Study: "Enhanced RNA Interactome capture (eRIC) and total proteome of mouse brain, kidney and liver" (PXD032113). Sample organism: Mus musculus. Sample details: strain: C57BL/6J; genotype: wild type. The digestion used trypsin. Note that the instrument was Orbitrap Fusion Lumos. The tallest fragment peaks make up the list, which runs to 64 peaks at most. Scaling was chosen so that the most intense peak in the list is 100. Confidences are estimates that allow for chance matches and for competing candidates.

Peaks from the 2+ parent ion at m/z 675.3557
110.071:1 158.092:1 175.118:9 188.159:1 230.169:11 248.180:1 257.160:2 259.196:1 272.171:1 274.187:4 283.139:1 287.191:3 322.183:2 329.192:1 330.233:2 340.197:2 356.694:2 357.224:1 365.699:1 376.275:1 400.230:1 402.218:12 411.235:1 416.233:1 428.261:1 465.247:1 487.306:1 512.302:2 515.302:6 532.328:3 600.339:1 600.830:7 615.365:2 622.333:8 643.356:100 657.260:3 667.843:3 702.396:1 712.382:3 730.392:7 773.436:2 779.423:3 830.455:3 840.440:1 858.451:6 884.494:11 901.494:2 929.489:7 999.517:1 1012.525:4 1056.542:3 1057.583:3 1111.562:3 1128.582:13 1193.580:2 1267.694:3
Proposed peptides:
1. (+229.16)-GDLQSQAM(+15.99)VR (prob. 0.99)
Molecular formula: C52[13C]4H97N16[15N]O19S; Calculated mass: 1348.6972 Da; Share of listed intensity explained: 71%; Cleavages seen: 9 of 9; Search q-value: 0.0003; Protein's organism: Mus musculus; Neutral mass: 1348.697 Da; Stretches of unproven order: none
Ions assigned:
* 175.118 = y1+
* 274.187 = y2+
* 287.191 = b1+
* 402.218 = b2+
* 515.302 = b3+
* 643.356 = b4+
* 730.392 = b5+
* 858.451 = b6+
* 929.489 = b7+
* 158.092 = y1-NH3+
* 257.160 = y2-NH3+
* 357.224 = y3-CH4SO+
* 428.261 = y4-CH4SO+
* 884.494 = y8-CH4SO+
* 999.517 = y9-CH4SO+
* 712.382 = b5-H2O+
* 840.440 = b6-H2O+
* 1012.525 = b8-CH4SO+
* 259.196 = a1+
* 487.306 = a3+
* 615.365 = a4+
* 702.396 = a5+
* 830.455 = a6+
* 901.494 = a7+
* 230.169 = tag ion